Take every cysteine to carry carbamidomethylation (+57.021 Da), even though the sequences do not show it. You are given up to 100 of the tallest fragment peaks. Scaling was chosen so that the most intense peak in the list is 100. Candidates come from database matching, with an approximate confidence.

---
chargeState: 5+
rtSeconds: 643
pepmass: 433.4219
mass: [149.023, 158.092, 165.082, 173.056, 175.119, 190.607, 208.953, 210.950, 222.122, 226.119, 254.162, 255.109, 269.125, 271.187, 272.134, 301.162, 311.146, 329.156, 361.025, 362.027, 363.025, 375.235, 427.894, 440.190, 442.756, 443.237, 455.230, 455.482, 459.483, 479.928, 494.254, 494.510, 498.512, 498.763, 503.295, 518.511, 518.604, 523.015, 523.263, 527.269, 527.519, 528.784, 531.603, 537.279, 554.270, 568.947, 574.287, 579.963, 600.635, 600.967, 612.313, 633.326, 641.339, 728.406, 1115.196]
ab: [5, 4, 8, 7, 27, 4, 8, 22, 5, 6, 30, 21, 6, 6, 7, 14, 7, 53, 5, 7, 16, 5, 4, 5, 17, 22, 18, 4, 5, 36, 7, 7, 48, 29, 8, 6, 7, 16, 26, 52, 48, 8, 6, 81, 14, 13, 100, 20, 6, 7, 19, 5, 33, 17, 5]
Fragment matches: 175.119 y1, 375.235 y3, 503.295 y4, 728.406 y6, 442.756 y7²⁺, 528.784 y9²⁺, 641.339 y11²⁺, 427.894 y11³⁺, 479.928 y12³⁺, 537.279 y14³⁺, 579.963 y15³⁺, 612.313 y16³⁺, 173.056 b2, 329.156 b3, 165.082 b3²⁺, 554.270 b5, 158.092 y1-NH3, 311.146 b3-H2O, 269.125 b5-NH3²⁺, 301.162 a3
Proposed peptide: GDRPQGDRPQGDRPQQTVR
Estimated confidence: 0.99
PTMs: none | Elemental formula: C86H143N35O31 | Bond coverage: 12 of 18 | Protein's organism: Caulobacter vibrioides | Residues the ladder does not order: G1-D2, G6-D7, P9-Q10, G11-D12, P14-Q15, T17-V18

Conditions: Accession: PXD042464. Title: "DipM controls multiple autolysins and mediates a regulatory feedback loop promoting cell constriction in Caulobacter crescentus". The sample was prepared from Caulobacter vibrioides. The sample: strain: NA1000 derivative; material: cells; extract: anti-FLAG co-immunoprecipitation after formaldehyde crosslinking. The proteins were cleaved with trypsin. Fragment spectra were generated by HCD and measured on Q Exactive Plus.